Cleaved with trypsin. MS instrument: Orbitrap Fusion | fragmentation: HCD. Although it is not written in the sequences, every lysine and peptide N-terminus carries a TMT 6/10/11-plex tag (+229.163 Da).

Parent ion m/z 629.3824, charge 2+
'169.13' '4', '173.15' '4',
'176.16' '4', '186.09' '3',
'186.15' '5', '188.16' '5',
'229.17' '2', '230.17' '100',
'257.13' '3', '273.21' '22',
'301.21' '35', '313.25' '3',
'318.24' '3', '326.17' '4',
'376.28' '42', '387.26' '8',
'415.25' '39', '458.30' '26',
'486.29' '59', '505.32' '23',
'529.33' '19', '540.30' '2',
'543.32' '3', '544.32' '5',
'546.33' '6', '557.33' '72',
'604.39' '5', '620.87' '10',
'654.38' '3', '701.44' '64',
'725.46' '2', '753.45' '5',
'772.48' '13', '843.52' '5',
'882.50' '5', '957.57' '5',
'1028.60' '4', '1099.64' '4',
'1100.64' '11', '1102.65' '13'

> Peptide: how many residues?
Its length is 8 residues.

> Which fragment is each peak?
y1	376.28
y2	505.32
y3	604.39
y4	701.44
y5	772.48
y6	843.52
y7	957.57
b1	301.21
b2	415.25
b3	486.29
b4	557.33
b5	654.38
b6	753.45
b7	882.50
b4-NH3	540.30
a1	273.21
a2	387.26
a3	458.30
a4	529.33
a6	725.46
prec-NH3++	620.87
internal NA	186.09
internal NAA	257.13
internal PVE	326.17
tag ion	230.17

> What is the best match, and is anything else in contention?
ANAAPVEK
Conf.: 0.99

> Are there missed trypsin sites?
None were missed.

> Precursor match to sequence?
That is an error of +0.6 ppm, since the calculated m/z is 629.3820.

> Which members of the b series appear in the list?
b1, b2, b3, b4, b5, b6 and b7.

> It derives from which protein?
Chromosomal protein D1 (D1, P22058), residues 226 to 233.